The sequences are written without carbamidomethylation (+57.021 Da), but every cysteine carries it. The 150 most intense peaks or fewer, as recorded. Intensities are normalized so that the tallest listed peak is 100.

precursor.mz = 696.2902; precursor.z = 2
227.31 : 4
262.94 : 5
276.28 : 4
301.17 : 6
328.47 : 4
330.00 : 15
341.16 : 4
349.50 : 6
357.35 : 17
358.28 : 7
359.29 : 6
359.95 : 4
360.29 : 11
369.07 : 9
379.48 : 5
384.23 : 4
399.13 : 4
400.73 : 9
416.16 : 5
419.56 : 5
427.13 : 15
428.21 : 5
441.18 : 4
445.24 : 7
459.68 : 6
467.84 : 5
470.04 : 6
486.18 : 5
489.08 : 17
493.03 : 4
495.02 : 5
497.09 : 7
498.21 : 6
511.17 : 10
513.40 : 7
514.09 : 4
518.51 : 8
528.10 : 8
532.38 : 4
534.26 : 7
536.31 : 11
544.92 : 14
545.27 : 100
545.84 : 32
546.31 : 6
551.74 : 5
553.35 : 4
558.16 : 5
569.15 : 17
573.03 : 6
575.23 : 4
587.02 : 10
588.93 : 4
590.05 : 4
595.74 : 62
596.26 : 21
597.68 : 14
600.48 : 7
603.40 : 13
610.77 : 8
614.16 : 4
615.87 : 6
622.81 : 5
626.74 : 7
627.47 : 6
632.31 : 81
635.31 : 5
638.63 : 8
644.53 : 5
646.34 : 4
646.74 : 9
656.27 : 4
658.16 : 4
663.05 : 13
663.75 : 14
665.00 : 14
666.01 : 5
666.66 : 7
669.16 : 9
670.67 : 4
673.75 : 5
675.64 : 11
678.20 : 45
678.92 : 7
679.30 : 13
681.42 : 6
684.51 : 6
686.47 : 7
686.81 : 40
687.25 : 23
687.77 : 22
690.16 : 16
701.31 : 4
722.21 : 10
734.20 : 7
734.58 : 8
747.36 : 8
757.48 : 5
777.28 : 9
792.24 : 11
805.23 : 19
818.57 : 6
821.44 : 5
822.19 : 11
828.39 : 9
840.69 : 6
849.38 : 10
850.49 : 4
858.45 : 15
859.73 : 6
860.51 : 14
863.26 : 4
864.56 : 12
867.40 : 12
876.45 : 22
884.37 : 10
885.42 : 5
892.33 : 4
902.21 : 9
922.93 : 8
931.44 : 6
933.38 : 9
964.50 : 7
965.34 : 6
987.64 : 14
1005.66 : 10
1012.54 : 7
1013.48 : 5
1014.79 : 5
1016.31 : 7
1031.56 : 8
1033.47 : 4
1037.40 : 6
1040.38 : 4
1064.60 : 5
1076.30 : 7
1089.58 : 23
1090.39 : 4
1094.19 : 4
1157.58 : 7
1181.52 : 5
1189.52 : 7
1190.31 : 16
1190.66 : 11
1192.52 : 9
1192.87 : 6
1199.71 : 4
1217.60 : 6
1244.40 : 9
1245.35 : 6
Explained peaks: 276.28 -> y2; 534.26 -> y4; 805.23 -> y7; 876.45 -> y8; 1005.66 -> y9; 603.40 -> y11²⁺; 858.45 -> b9; 646.34 -> y5-NH3; 369.07 -> b4-H2O; 569.15 -> b6-H2O; 987.64 -> b10 or y9-H2O; 686.81 -> precursor-H2O²⁺
Peptide matches:
- EGEAEAAAEEEEK - 0.99
Elemental formula: C55H86N14O28 | Monoisotopic mass: 1390.5736 Da | Mass error: -5.6 ppm | Explained intensity: 11% | Protein match: PDZ domain-containing protein (AB1Y20_012394, A0AB34IS00) | Position in protein: 690-702 | Measured neutral mass: 1390.566 Da | Order not fixed by the main ion series: E1-G2, E3-A4, A7-E9, E12-K13

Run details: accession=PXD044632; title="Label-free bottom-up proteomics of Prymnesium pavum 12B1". Derived from Prymnesium parvum. Experimental condition: strain: 12B1; material: lyophilized cell pellet; extract: tryptic peptides (urea/SDS lysate). The digesting enzyme was trypsin. Instrument = Orbitrap Fusion; fragmentation = CID. Fragment m/z values are accurate only to about 0.5.